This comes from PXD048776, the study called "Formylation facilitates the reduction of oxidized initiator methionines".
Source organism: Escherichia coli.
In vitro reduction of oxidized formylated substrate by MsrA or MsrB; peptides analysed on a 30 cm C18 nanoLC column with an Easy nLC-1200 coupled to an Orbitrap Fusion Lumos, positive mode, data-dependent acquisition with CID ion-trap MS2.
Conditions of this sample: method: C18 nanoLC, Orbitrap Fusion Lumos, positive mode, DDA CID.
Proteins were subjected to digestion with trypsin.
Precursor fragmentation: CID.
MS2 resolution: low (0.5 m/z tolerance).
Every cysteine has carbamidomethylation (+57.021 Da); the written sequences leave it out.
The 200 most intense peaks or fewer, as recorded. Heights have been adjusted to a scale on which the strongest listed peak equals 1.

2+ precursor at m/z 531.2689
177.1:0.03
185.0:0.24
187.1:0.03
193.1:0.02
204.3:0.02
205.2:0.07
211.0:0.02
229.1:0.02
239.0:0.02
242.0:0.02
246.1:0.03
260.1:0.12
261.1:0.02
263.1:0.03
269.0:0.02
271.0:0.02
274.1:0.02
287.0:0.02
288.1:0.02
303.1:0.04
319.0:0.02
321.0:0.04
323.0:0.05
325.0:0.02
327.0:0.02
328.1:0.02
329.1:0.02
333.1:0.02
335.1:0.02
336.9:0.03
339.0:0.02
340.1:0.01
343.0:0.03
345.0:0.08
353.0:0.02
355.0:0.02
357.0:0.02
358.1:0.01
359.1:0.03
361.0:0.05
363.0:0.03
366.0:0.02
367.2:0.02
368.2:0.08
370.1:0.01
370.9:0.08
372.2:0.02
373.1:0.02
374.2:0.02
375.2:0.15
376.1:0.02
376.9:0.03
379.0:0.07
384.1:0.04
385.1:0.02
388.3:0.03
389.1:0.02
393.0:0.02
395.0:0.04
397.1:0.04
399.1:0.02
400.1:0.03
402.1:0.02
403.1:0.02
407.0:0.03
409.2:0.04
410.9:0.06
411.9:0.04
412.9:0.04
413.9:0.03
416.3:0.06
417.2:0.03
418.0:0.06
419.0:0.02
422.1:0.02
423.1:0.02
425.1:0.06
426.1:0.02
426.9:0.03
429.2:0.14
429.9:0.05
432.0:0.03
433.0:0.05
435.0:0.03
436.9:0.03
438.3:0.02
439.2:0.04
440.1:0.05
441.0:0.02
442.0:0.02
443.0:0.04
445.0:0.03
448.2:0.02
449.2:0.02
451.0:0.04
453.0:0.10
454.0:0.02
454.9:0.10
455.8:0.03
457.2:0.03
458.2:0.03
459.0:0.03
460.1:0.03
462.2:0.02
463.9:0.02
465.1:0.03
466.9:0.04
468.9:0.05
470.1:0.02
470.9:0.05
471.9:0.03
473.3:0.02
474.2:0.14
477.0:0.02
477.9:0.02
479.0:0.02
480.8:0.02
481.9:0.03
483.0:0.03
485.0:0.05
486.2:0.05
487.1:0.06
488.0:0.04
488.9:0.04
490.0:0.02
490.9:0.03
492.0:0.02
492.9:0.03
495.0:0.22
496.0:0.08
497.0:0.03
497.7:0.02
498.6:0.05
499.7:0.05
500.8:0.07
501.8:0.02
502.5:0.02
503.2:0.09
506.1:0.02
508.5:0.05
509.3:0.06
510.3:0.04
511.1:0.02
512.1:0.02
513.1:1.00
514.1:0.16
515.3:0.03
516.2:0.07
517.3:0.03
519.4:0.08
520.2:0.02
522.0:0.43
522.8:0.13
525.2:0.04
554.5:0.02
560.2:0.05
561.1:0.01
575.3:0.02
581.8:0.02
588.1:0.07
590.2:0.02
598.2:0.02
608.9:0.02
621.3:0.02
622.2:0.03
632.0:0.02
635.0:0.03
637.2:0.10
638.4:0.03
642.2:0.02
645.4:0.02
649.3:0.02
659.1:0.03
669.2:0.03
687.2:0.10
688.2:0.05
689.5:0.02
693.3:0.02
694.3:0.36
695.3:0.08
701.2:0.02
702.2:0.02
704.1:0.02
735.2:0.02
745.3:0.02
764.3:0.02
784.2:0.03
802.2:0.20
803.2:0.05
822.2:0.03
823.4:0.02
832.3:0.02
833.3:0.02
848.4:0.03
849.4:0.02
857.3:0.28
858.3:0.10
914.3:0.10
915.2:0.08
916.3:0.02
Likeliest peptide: FGYGYVN(+0.98)LK, firm, 99%
Formula: C52H72N10O14
Precursor error: +0.3 ppm
Bonds covered: 7 of 8
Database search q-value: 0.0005
Source protein: NADH-quinone oxidoreductase subunit G (nuoG, Q8XCX2)
Order not fixed by the main ion series: L8-K9
Peak labels:
522.0 precursor-H2O++
694.3 y6
857.3 y7
802.2 b7
375.2 y3
429.2 y7++
474.2 y4
260.1 y2
914.3 y8
858.3 y7 iso1
637.2 y5
687.2 b6
695.3 y6 iso1
588.1 b5
425.1 b4
803.2 b7 iso1
688.2 b6 iso1
638.4 y5 iso1
784.2 b7-H2O
669.2 b6-H2O
426.1 b4 iso1
376.1 y3 iso1